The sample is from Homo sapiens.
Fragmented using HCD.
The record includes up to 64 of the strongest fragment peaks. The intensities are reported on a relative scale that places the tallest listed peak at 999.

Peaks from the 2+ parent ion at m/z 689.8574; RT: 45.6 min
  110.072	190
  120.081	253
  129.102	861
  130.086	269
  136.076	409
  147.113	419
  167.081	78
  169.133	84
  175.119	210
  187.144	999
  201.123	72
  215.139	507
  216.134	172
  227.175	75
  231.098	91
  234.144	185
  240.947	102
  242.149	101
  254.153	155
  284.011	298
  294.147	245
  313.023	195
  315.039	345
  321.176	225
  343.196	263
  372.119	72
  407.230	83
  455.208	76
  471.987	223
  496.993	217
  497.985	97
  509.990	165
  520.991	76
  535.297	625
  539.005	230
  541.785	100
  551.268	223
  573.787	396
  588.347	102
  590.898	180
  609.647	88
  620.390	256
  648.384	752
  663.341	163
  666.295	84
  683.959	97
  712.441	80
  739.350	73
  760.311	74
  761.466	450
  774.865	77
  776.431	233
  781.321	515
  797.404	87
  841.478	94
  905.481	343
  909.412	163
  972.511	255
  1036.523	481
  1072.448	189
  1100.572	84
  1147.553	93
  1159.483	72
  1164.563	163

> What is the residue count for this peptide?
11 residues in total.

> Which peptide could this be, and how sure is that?
TLQMELQQIM[Oxidation]K (confidence 0.99)

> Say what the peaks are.
y1-H2O 129.102, y1-NH3 130.086, y1 147.113, a2 187.144, b2 215.139, y2 294.147, b3 343.196, y3 407.230, y4 535.297, y9-H2O²⁺ 573.787, y5 663.341, y6 776.431, y7-CH4SO 841.478, y7 905.481, y8-CH4SO 972.511, y8 1036.523, y9-CH4SO 1100.572, y9-NH3 1147.553, y9 1164.563